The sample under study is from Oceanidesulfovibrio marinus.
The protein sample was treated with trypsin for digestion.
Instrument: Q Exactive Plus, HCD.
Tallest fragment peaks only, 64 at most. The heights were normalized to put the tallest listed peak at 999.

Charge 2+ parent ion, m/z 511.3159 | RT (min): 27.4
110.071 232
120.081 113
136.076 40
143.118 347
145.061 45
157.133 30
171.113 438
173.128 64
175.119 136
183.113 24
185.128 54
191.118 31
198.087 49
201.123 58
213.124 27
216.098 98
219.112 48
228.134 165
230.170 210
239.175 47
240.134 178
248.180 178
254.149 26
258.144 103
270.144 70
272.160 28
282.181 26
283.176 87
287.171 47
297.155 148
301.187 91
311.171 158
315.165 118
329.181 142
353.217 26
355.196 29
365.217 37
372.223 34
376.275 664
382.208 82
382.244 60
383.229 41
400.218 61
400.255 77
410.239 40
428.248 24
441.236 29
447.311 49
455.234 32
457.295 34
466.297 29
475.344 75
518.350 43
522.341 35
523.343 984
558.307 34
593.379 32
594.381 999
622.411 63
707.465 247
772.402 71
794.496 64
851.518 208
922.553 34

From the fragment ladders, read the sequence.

Precursor: m/z 511.3159; charge: 2+; neutral mass: 1020.617 Da.

The y series is read from the C-terminus and starts from water plus a proton (19.018):
y1 376.275: +357.257 = K(+229.16)
y2 523.343: +147.068 = F
y3 594.381: +71.038 = A
y4 707.465: +113.084 = L/I
y5 794.496: +87.031 = S
y6 851.518: +57.022 = G
y7 922.553: +71.035 = A
Whole peptide (MH+) minus the last y ion: 99.07 = V

b ladder from the N-terminus, baseline proton = 1.007:
b2 171.113: +170.106 = tentatively A + V, or G + L/I, order unknown
b3 228.134: +57.021 = G
b4 315.165: +87.031 = S
b5 428.248: +113.083 = L/I
Last b ion to whole peptide (MH+, less water): 575.37 = an unresolved gap

With a calculated mass of 1020.617 Da, VAGSLAFK[+229.1629] is the matched peptide. Telling L from I takes more than these masses.

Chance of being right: 0.99
Annotated peaks: 594.38: y3 | 523.34: y2 | 376.28: y1 | 171.11: b2 | 143.12: a2 | 707.47: y4 | 230.17: intact tag | 851.52: y6 | 240.13: internal GSL-H2O | 228.13: b3 | 297.16: b4-H2O | 329.18: internal AGSL | 315.17: b4 | 120.08: imm(F) | 258.14: internal GSL | 216.10: internal AGS | 400.26: a5 | 173.13: internal SL-CO | 794.50: y5 | 201.12: internal SL | 185.13: internal LA | 198.09: internal AGS-H2O | 219.11: internal AF | 287.17: a4 | 145.06: internal GS | 410.24: b5-H2O | 922.55: y7 | 191.12: internal AF-CO | 157.13: internal LA-CO | 272.16: internal SLA | 254.15: internal SLA-H2O | 428.25: b5 | 183.11: internal SL-H2O